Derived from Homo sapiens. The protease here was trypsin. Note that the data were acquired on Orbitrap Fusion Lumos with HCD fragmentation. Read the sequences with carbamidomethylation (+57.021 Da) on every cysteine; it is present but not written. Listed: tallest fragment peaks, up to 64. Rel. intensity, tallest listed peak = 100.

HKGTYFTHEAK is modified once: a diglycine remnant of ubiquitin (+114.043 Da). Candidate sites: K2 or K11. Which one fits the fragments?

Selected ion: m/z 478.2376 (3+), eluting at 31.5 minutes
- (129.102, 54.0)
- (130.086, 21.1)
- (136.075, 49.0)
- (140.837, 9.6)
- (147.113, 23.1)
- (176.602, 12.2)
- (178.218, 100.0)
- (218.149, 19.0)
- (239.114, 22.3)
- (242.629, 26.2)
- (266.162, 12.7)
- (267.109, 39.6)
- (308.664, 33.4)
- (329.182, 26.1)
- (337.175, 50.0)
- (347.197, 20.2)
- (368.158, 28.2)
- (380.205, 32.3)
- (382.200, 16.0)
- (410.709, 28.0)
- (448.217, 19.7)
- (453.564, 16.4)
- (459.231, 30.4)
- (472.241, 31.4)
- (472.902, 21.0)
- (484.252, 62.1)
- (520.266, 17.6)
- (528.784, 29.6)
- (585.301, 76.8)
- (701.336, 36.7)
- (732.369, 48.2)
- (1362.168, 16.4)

What is seen for y4 at 484.252, y5 at 585.301 and y6 at 732.369 fits K2 and does not fit K11. The modified residue is K2: HK[GG]GTYFTHEAK.

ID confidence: 0.99
Assigned peaks: 129.102 (y1-H2O), 130.086 (y1-NH3), 136.075 (imm(Y)), 147.113 (y1), 218.149 (y2), 239.114 (int(TH)), 242.629 (y4++), 267.109 (int(HE)), 329.182 (y3-H2O), 347.197 (y3), 368.158 (int(THE)), 380.205 (b2), 448.217 (y7++), 484.252 (y4), 520.266 (b4-H2O), 585.301 (y5), 701.336 (b5), 732.369 (y6)